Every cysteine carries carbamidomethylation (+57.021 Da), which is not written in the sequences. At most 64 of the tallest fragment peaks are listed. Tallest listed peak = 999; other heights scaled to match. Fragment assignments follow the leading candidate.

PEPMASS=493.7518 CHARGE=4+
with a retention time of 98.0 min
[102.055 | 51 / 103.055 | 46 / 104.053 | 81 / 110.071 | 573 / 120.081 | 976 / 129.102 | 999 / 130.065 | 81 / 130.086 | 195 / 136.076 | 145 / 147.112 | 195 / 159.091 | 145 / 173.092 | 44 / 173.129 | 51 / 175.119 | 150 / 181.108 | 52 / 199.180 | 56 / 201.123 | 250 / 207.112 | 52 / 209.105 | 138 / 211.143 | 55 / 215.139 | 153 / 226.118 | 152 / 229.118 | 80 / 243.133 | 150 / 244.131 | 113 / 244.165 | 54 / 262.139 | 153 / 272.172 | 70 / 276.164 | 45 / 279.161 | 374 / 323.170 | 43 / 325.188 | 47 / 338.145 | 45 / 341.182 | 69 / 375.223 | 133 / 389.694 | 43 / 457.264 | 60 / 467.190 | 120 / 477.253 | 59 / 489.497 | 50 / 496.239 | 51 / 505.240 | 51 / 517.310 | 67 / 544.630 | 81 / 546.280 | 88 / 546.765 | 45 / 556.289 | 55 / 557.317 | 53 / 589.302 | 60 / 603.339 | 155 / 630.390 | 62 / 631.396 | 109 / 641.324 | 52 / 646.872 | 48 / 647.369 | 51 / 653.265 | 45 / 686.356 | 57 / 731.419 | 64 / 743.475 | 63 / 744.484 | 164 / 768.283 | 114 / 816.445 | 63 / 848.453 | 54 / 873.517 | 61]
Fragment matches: [(147.112, "y1"), (262.139, "y2"), (375.223, "y3"), (603.339, "y5"), (731.419, "y6"), (209.105, "b2"), (338.145, "b3"), (467.190, "b4"), (653.265, "b5"), (768.283, "b6"), (505.240, "b8++"), (129.102, "y1-H2O"), (130.086, "y1-NH3"), (244.131, "y2-H2O"), (496.239, "b8-H2O++"), (546.765, "b9-H2O++"), (181.108, "a2"), (489.497, "parent-NH3++++"), (102.055, "imm E"), (104.053, "imm M"), (110.071, "imm H"), (159.091, "imm W")]
Peptide candidates:
#1 HAEEWDKITMKDLIDK (confidence 99%)
Molecular formula: C87H138N22O28S
Calculated monoisotopic mass: 1970.9772 Da
Error: +0.5 ppm
Intensity explained: 44%
Protein's organism: Mus musculus
Precursor neutral mass: 1970.978 Da
Order not fixed by the main ion series: H1-A2, K7-I8, T9-M10, D12-L13

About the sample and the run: Derived from Mus musculus. Conditions of this sample: genotype: wild type; material: lung; extract: integral membrane fraction (carbonate-extracted); time: adult. The protease here was trypsin.